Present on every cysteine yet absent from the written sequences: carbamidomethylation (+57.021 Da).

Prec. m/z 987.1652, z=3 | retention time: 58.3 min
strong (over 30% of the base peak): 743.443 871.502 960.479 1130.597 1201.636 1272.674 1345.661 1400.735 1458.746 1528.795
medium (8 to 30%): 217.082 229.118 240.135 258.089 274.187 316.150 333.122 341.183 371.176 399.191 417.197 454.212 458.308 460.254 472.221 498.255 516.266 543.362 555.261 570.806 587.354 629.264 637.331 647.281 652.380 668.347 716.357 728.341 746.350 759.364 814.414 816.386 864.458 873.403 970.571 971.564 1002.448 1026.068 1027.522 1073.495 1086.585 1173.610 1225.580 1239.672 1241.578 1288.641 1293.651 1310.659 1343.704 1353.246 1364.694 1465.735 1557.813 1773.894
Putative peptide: TACVSAGVPCITTIQGAAACVQGVEALVR (prob. 0.99)
Molecular formula: C123H211N37O41S3; Mass error: +0.4 ppm; Source protein: Carbamoyl phosphate synthase large chain (carB, Q0RF81); Position in protein: 1042-1070; Organism: Frankia alni; Neutral mass: 2958.474 Da; Order taken from the database: T1-C3, V4-G7, P9-I14, G23-V24, A26-L27, V28-R29
What each peak is:
y(10) 1130.597
y(11) 1201.636
y(14) 1400.735
y(8) 871.502
y(12) 1272.674
y(7) 743.443
y(15) 1528.795
b(8) 746.350
y(9) 970.571
y(5) 587.354
int. PCI 371.176
b(8)-H2O 728.341
y(2) 274.187
y(13) 1343.704
y(4) 458.308
int. PCIT 472.221
b(7) 647.281
b(3) 333.122
b(7)-H2O 629.264

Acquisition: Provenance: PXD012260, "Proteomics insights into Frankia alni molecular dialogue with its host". Sample species: Frankia alni ACN14a. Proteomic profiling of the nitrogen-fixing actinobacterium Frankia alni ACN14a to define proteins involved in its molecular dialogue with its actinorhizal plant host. Sample conditions: strain: ACN14a. The peptides result from digestion with trypsin. Instrument: Q Exactive.